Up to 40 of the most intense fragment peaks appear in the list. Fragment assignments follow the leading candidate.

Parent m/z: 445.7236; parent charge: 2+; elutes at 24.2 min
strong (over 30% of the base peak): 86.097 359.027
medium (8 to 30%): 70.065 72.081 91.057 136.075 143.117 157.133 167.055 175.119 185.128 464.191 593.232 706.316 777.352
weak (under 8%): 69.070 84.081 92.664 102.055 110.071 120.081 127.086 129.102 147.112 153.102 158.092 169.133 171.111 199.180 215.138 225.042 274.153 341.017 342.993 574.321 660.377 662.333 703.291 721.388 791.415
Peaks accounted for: imm. L/I 86.097, imm. E 102.055, a2 157.133, y1-17 158.092, y1 175.119, b2 185.128, y3 464.191, y4 593.232, y5 706.316, y6 777.352
Likeliest peptide: IALEC[Carbamidomethyl]ER, 99%
Chemical formula: C36H63N11O13S
Precursor error: -0.1 ppm
Bond coverage: 5 of 6
Measured neutral mass: 889.433 Da
Stretches of unproven order: C5-E6

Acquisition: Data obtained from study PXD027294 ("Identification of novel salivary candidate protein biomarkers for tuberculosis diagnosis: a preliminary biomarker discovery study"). Organism: Homo sapiens. Sample conditions: material: saliva. The protein sample was treated with trypsin for digestion. The instrument was Q Exactive, and the fragmentation method was HCD.